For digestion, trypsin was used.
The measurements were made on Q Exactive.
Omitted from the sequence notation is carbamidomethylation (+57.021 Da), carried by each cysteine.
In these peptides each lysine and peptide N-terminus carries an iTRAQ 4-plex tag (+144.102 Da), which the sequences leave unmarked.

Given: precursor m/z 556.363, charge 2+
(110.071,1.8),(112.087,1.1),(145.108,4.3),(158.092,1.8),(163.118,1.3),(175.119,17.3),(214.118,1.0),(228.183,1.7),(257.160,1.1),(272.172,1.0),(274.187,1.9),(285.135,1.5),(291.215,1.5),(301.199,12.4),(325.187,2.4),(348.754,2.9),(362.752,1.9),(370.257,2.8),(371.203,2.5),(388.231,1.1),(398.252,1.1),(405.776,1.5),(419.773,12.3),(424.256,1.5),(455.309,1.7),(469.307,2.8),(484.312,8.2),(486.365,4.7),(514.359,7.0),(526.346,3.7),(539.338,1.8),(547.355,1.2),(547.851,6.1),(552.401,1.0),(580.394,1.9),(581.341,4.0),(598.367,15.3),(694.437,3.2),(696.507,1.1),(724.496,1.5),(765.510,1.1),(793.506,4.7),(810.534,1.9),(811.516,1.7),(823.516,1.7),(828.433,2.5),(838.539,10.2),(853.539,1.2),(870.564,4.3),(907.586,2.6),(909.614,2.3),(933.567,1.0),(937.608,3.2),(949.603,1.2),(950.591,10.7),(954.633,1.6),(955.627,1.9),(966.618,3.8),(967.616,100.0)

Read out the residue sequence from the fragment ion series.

The precursor at m/z 556.363, charge 2+, has a neutral mass of 1110.711 Da.

y series, read from the C-terminus, beginning at water plus a proton (19.018):
y1 175.119: +156.101 = R
y2 274.187: +99.068 = V
y3 388.231: +114.044 = N
y5 598.367: +210.136 = perhaps L/I + P (order unknown)
y6 870.564: +272.197 = K(+144.10)
MH+ exceeds the last y ion by 241.15, corresponding to P with the terminal +144.10

b series read N-terminus first; origin at a proton (1.007):
b2 514.359: +513.352 = perhaps K(+144.10) + P, after taking off the terminal +144.10 (order unknown)
b4 724.496: +210.137 = perhaps L/I + P (order unknown)
b5 838.539: +114.043 = N
b6 937.608: +99.069 = V
Spacing between the final b ion and MH+ minus water: 156.10 = R

That gives PK<gap 210.137>NVR; these steps do not settle the rest.

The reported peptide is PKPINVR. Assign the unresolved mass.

210.137 = PI (calculated 210.137)
Total: 1110.712 Da calculated, 1110.711 Da from the precursor.

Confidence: secure
Assigned peaks: 112.087 R-NH3 immonium, 145.108 cleaved tag, 158.092 y1-NH3, 175.119 y1, 257.160 y2-NH3, 274.187 y2, 325.187 internal PIN, 362.752 b4^2, 371.203 y3-NH3, 388.231 y3, 419.773 b5^2, 424.256 internal PINV, 469.307 b6^2, 486.365 a2, 514.359 b2, 547.355 prec-H2O^2, 547.851 prec-NH3^2, 581.341 y5-NH3, 598.367 y5, 724.496 b4, 838.539 b5, 853.539 y6-NH3, 870.564 y6, 909.614 a6, 937.608 b6